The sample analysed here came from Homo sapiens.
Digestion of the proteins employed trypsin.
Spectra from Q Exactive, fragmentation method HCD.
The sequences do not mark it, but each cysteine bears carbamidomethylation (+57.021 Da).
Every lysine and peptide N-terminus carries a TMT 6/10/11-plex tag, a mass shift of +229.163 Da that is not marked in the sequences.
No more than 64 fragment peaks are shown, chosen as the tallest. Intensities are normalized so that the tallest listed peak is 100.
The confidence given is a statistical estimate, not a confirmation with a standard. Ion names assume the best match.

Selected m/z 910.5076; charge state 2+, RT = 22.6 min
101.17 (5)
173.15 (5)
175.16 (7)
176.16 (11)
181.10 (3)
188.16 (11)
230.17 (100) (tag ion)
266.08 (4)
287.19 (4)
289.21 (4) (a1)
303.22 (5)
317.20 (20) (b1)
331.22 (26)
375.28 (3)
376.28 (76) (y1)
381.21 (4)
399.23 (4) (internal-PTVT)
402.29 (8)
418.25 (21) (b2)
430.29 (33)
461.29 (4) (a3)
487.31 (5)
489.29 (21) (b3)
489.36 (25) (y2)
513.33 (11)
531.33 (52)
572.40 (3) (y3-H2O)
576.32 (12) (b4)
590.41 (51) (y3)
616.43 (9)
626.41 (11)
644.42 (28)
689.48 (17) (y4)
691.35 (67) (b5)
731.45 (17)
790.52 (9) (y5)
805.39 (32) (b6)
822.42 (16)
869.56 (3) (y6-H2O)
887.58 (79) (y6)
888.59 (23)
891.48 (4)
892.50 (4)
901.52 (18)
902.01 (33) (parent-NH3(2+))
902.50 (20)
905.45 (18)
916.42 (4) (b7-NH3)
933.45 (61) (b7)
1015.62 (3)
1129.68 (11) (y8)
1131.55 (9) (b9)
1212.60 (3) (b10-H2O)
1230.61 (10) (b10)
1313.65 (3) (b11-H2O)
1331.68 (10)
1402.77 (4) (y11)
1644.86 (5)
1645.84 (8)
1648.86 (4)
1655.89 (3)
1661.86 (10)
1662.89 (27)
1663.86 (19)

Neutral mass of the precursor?
1819.001 Da, where the mass equals 2 times (m/z − 1.00728).

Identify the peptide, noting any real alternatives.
{"STASDNQPTVTIK": "probable"}

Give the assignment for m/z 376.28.
m/z: 376.28 | Ion: y1 | Description: the last residue (K), charge 1+

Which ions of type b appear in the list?
b1, b2, b3, b4, b5, b6, b7, b9 and b10.

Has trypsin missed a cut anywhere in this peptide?
None.

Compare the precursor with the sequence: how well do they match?
Calc. m/z 910.5119, error -4.7 ppm.